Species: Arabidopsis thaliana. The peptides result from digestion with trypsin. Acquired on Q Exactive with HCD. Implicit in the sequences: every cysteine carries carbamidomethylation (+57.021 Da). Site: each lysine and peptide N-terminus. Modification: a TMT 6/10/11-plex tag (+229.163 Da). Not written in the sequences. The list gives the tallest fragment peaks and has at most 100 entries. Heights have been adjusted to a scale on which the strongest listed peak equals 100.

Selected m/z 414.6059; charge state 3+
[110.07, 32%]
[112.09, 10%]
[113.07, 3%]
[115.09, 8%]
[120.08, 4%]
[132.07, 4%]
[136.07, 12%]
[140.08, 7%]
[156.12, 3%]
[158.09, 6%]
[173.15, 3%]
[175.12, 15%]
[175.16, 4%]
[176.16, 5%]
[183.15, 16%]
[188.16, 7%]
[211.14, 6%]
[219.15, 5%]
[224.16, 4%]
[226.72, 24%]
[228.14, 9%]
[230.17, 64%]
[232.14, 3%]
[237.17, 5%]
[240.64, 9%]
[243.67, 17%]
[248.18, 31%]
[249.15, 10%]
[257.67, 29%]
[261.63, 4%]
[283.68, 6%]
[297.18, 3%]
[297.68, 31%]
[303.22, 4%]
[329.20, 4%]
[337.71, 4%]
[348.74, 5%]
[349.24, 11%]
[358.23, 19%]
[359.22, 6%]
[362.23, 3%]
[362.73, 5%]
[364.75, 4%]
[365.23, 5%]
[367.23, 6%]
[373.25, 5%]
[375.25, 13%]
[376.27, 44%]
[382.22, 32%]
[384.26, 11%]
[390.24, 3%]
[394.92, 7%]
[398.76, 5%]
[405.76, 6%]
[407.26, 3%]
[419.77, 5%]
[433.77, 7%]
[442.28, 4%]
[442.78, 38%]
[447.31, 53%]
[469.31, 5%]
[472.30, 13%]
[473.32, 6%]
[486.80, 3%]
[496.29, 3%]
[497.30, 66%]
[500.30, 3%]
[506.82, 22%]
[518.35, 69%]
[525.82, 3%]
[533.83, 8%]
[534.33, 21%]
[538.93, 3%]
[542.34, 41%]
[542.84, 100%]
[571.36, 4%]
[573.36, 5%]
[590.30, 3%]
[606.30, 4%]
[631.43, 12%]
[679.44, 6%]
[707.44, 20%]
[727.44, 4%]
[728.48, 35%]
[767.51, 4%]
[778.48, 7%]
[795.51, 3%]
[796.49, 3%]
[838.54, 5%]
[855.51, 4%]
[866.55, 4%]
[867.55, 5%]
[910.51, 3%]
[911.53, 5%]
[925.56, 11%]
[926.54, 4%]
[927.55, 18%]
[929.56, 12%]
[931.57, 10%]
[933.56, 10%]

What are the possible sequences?
QRPLAAK (almost certain, 99%)

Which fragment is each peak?
immonium R-NH3: 112.09
y2++: 224.16
whole tag: 230.17
b2-NH3++: 249.15
b2++: 257.67
b3-NH3++: 297.68
b1: 358.23
b4++: 362.73
y1: 376.27
b6++: 433.77
y2: 447.31
b2-NH3: 497.30
y3: 518.35
y4: 631.43
b4-NH3: 707.44
y5: 728.48
a5: 767.51
b5-NH3: 778.48
b5: 795.51
a6: 838.54
b6: 866.55